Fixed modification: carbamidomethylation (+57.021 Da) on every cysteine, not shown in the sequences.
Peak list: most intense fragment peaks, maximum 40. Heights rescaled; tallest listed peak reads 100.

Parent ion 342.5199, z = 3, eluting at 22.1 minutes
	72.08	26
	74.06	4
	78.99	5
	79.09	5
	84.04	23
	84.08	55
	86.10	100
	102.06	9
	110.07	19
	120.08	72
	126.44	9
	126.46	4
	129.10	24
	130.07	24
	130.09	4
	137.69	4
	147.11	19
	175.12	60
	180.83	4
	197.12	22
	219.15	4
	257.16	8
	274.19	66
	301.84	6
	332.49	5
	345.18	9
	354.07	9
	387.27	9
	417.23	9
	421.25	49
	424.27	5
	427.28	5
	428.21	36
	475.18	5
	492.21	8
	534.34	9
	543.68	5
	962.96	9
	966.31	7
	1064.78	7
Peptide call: KSEM[Oxidation]LFVR
Assignment confidence: very high, 99%
Other possibilities: none
Molecular formula: C45H76N12O13S
Precursor error: +0.3 ppm
Explained intensity: 69%
Cleavages seen: 5 of 7
From protein: LSM complex subunit LSM3 (LSM3, A0A8S8ZHW2)
Observed mass: 1024.538 Da
Fragment assignments: 72.08 Imm-V, 84.04 Imm-E-18, 84.08 Imm-K-17, 86.10 Imm-L/I, 102.06 Imm-E, 120.08 Imm-F, 175.12 y1, 257.16 y2-17, 274.19 y2, 345.18 b3, 421.25 y3, 428.21 b4-64, 492.21 b4, 534.34 y4

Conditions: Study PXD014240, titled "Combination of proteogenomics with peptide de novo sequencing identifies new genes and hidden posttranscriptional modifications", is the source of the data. Origin (species): Sordaria macrospora. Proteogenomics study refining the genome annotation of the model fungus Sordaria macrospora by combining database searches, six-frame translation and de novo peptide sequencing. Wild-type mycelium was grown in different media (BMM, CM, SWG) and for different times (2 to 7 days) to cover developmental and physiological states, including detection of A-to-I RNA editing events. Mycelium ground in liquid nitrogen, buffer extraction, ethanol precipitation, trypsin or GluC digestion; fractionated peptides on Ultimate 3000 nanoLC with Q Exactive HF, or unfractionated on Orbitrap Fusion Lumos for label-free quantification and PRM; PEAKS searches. Sample details: strain: R19027 (wild type); genotype: wild type; genome: PRJNA391581; material: mycelium; time: 7 days; medium: BMM liquid medium; method: trypsin digestion, pH 8. Cleaved with trypsin.